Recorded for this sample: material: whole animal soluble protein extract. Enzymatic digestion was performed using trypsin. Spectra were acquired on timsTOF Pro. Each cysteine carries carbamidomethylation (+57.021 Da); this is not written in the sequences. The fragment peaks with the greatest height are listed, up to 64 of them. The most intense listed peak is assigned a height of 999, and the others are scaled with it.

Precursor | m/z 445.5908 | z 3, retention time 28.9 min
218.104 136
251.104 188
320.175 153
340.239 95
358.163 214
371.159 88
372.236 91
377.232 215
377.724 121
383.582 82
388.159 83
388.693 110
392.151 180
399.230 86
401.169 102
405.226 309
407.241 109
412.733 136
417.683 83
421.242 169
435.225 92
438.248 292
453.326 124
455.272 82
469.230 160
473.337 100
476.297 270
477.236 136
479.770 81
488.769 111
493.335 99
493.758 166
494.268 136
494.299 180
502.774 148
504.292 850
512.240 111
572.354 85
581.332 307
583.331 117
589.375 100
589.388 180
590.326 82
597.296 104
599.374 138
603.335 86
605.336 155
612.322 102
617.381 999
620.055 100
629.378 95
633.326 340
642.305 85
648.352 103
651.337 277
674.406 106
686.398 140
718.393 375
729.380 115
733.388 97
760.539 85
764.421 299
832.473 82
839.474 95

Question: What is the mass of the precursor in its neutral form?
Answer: Taking the proton mass 1.00728 off the m/z and then multiplying by 3 gives 1333.751 Da.

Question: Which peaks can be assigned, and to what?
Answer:
494.30 y4
581.33 y5 +S
718.39 y6 +H
405.23 b4
504.29 b5 +V
617.38 b6 +L
377.72 b7^2+ +H
421.24 b8^2+ +S
502.77 b9^2+ +Y
407.24 y7-H2O^2+
599.37 b6-H2O
377.23 a4
476.30 a5
589.39 a6
435.23 SYLA internal

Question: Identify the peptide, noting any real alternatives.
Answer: HGPLVLHSYLAK
Match probability: 99%